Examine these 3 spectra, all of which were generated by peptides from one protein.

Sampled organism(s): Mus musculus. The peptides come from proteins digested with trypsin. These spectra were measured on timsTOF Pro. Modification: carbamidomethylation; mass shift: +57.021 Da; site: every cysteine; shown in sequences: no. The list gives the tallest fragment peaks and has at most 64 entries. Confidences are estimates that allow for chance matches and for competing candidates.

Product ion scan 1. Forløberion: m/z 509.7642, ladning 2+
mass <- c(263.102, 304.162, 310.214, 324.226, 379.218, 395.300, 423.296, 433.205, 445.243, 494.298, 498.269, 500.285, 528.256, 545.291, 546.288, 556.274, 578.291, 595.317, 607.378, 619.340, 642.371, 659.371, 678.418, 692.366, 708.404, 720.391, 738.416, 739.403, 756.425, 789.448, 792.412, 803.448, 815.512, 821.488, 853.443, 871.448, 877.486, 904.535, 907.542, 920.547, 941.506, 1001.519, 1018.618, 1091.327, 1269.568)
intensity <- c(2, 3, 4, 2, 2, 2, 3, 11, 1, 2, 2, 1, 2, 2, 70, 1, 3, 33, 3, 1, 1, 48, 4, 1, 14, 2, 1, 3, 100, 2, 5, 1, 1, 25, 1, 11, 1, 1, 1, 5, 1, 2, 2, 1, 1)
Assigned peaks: b_2 = 263.102; y_2 = 304.162; internal-PII = 324.226; y_3 = 433.205; y_4 = 546.288; y_5 = 659.371; y_6-H2O = 738.416; y_6-NH3 = 739.403; y_6 = 756.425; y_7-H2O = 853.443; y_7 = 871.448
Suggested sequence: FDPIIEER 99%

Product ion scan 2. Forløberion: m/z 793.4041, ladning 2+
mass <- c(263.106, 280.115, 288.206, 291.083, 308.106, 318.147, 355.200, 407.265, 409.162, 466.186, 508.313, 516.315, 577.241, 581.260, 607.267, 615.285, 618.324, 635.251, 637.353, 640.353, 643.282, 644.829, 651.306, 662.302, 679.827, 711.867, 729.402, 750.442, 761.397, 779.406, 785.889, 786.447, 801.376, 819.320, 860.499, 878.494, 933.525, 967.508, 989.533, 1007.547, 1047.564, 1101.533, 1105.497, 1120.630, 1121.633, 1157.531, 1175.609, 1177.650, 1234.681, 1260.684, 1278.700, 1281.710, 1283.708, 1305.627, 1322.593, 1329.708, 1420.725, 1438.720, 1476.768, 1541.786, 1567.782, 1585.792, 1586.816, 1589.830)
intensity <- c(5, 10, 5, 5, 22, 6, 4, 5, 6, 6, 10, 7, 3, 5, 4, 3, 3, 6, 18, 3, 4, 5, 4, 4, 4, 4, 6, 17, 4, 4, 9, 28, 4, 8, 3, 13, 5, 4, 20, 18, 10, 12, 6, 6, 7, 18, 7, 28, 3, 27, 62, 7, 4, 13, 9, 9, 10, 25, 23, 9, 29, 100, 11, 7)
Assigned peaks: a_2 = 280.115; b_2 = 308.106; y_3 = 407.265; b_3 = 409.162; y_4 = 508.313; y_5 = 637.353; y_6 = 750.442; b_7-NH3 = 819.320; y_7-H2O = 860.499; y_7 = 878.494; y_8-H2O = 989.533; y_8 = 1007.547; y_9 = 1120.630; y_9 iso1 = 1121.633; y_10 = 1177.650; y_11-H2O = 1260.684; y_11 = 1278.700; y_12-H2O = 1420.725; y_12 = 1438.720; precursor = 1585.792
Suggested sequence: FCTGLT(fo)QIETLFK 90%

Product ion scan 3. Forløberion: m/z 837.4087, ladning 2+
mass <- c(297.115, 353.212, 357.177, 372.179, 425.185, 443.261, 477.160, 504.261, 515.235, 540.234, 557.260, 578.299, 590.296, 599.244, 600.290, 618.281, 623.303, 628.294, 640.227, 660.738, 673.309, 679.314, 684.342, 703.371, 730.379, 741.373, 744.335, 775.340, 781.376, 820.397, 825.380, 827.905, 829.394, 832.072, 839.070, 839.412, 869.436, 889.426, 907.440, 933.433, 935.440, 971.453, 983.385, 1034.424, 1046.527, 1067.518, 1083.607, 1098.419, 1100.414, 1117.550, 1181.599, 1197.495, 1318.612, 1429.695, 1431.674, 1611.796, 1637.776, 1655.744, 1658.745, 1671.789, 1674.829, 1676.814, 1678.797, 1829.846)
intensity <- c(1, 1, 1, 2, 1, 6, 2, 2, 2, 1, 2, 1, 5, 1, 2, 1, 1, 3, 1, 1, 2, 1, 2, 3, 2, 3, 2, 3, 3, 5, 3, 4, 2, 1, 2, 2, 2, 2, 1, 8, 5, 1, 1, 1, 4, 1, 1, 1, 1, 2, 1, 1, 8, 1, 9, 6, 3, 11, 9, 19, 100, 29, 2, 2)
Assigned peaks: b_3 = 372.179; y_4 = 443.261; b_5-NH3 = 540.234; b_5 = 557.260; y_5 = 590.296; y_11²⁺ = 623.303; b_6 = 628.294; y_6 = 703.371; b_7 = 741.373; y_8-CH4SO = 869.436; y_8 = 933.433; y_9 = 1046.527; y_10 = 1117.550; y_13 = 1431.674
Suggested sequence: LEQ(deam)GQAIDDLM(ox)PAQK 95%

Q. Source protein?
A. Creatine kinase B-type (Ckb, Q04447).

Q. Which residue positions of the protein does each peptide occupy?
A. FDPIIEER (89-96), FCTGLTQIETLFK (253-265), LEQGQAIDDLMPAQK (367-381).

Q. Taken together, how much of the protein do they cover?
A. 36 of its 381 residues (9%).